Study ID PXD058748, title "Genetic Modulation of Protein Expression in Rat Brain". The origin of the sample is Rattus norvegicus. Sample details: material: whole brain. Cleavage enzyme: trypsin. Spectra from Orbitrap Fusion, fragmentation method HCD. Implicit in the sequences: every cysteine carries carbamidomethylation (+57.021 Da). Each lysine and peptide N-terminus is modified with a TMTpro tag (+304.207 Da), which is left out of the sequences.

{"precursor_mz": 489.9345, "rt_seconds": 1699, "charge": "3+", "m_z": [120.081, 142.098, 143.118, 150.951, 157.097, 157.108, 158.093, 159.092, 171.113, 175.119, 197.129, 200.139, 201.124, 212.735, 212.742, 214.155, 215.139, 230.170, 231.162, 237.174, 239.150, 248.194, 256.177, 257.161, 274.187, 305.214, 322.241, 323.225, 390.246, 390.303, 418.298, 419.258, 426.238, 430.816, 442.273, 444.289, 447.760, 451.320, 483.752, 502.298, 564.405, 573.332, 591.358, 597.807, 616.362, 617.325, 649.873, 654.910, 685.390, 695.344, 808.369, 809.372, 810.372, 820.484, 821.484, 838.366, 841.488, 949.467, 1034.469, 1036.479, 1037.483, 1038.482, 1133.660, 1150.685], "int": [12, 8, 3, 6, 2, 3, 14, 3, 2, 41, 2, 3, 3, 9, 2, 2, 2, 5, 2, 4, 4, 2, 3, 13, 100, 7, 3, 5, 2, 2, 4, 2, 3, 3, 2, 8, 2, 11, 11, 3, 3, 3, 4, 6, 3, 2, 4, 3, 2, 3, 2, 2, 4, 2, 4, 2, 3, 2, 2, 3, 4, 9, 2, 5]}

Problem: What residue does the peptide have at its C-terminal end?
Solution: Arginine, symbol R.

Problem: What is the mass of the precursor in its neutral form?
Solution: Take the m/z, subtract 1.00728, multiply what remains by 3, and you get 1466.782 Da.

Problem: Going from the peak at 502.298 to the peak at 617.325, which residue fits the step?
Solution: The gap amounts to 115.027; the matching residue is aspartate (D) at residue mass 115.027.

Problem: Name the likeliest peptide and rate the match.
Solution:
1. RFQDDLDVR	99%

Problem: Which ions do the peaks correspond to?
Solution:
| m/z | ion |
|---|---|
| 175.119 | y1 |
| 274.187 | y2 |
| 502.298 | y4 |
| 617.325 | y5 |
| 231.162 | b1²⁺ |
| 426.238 | b4²⁺ |
| 483.752 | b5²⁺ |
| 597.807 | b7²⁺ |
| 157.108 | y1-H2O |
| 158.093 | y1-NH3 |
| 256.177 | y2-H2O |
| 257.161 | y2-NH3 |
| 591.358 | b2-NH3 |
| 949.467 | b5-NH3 |
| 120.081 | Imm-F |
| 305.214 | whole tag |